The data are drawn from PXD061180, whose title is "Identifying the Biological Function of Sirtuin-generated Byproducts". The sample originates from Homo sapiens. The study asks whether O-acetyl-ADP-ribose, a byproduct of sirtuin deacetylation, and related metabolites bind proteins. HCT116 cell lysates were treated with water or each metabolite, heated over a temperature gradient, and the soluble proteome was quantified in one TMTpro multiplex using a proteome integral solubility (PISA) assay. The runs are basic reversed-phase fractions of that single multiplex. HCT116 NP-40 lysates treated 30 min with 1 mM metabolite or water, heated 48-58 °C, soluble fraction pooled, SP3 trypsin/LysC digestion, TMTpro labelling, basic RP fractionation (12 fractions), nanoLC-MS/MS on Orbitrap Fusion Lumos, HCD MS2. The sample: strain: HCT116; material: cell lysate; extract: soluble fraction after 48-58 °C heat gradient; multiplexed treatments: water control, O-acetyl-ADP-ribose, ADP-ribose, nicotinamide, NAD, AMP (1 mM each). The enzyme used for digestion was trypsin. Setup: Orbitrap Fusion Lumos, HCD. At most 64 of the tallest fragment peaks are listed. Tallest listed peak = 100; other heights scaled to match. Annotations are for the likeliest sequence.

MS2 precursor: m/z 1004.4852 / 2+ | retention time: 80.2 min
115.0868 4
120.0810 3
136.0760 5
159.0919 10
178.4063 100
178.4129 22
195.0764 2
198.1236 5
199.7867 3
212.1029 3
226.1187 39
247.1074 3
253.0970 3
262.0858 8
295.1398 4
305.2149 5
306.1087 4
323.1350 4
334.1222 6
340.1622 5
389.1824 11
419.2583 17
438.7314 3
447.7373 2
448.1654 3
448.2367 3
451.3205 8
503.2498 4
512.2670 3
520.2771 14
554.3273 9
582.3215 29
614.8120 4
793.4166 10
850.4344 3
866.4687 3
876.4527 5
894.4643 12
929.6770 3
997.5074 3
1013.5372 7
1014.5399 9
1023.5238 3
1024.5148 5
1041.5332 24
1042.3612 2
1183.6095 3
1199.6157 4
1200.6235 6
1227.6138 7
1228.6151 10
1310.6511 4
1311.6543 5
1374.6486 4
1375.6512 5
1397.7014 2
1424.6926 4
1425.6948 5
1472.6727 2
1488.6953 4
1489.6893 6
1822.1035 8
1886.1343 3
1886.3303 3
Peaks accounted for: {"y4": 520.2771, "b1": 419.2583, "b2": 582.3215, "b4": 793.4166, "b5": 894.4643, "b6": 1041.5332, "b7": 1227.6138, "b8": 1374.6486, "b9": 1488.6953, "y4-NH3": 503.2498, "b5-H2O": 876.4527, "b6-H2O": 1023.5238, "b6-NH3": 1024.5148, "b8-CH4SO": 1310.6511, "b9-CH4SO": 1424.6926, "a2": 554.3273, "a5": 866.4687, "a6": 1013.5372, "a7": 1199.6157, "internal NPQ": 340.1622, "internal PQY": 389.1824, "internal WM(+15.99)N": 448.1654, "immonium F": 120.0810, "immonium Y": 136.0760, "immonium W": 159.0919, "intact tag": 305.2149, "a6 iso1": 1014.5399, "b7 iso1": 1228.6151, "b8-CH4SO iso1": 1311.6543, "b8 iso1": 1375.6512, "b9-CH4SO iso1": 1425.6948, "b9 iso1": 1489.6893}
Candidate: (+304.21)-NYPNTFWM(+15.99)NPQYL
Confidence: 0.99
PTMs: a TMTpro tag on the N-terminus and oxidation on M8
Elemental formula: C88[13C]7H131N19[15N]2O25S
Precursor mass error: +1.9 ppm
Backbone bonds with an ion: 8 of 12
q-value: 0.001
From protein: Calpain-2 catalytic subunit (CAPN2, P17655)
Position in protein: 376-388
Species: Homo sapiens
Precursor neutral mass: 2006.956 Da
Specificity: one end was not made by the enzyme
Order taken from the database: P3-N4, P10-L13